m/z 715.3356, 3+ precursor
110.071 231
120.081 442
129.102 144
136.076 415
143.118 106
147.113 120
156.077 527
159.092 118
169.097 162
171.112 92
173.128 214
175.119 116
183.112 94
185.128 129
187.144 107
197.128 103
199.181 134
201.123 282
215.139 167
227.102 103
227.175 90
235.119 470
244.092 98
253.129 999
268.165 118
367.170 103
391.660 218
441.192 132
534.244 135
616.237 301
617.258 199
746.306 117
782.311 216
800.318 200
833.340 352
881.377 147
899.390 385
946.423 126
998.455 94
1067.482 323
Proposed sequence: TPEQC(cam)PSVVSLLSESYNPH
How sure: 0.99
Modified residues: carbamidomethylation on C5 | Formula: C92H142N24O33S | Calculated mass: 2142.9892 Da | Precursor mass error: -2.0 ppm | Backbone bonds with an ion: 11 of 18 | Protein: 26S proteasome non-ATPase regulatory subunit 1 (PSMD1, Q99460) | Position in protein: 629-647 | Species: Homo sapiens | Neutral mass: 2142.985 Da | Order not shown by the fragments: T1-C5, P6-S7, S10-L11, S15-Y16
Matched peaks:
y2	253.129
y1	156.077
y2-H2O	235.119
imm(Y)	136.076
b8	899.390
y7	833.340
b10-H2O	1067.482
b5	616.237
internal-SL	201.123
imm(H)	110.071
b7-H2O	782.311
internal-SL-CO	173.128
b7	800.318
y5	617.258
b8-H2O	881.377
internal-LL-CO	199.181
y8	946.423
y6	746.306
y3	367.170
internal-PE	227.102
b9	998.455
internal-SL-H2O	183.112
a2	171.112
internal-LL	227.175

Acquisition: Sample organism: Homo sapiens. Recorded for this sample: material: breast tumour tissue (FFPE) spiked with super-SILAC mix. The method of fragmentation was HCD.